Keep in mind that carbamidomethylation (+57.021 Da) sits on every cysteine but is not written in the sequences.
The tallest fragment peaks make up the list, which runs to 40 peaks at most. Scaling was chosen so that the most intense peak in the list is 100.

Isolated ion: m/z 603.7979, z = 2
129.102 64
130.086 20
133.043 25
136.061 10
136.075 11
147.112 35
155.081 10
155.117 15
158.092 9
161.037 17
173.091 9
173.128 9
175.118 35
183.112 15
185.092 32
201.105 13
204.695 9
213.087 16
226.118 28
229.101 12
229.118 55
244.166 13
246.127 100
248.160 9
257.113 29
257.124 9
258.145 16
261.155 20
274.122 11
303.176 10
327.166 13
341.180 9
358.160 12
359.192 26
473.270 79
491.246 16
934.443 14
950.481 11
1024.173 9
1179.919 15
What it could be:
1) [Delta:H(2)C(2)]-TETASTVTENK [0.85]
Modified residues: an acetaldehyde adduct on the N-terminus | Error: +3.1 ppm | Explained intensity: 33% | Bonds covered: 5 of 10 | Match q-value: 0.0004 | Protein: Tyrosine-protein phosphatase non-receptor type substrate 1 (SIRPA, P78324) | Position in protein: 296-306 | Precursor neutral mass: 1205.581 Da | Order not fixed by the main ion series: T1-E2, A4-V7, T8-E9
Assignments: 147.112 = y1, 261.155 = y2, 491.246 = y4, 950.481 = y9, 257.113 = b2, 358.160 = b3, 129.102 = y1-H2O, 130.086 = y1-NH3, 229.118 = a2, 359.192 = int(ASTV)

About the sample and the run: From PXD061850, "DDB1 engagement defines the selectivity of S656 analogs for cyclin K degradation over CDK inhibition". The sample was prepared from Homo sapiens. The sample: strain: OCI-AML5; material: cells. Proteins were subjected to digestion with trypsin. Fragmentation by HCD; spectra measured on Q Exactive HF.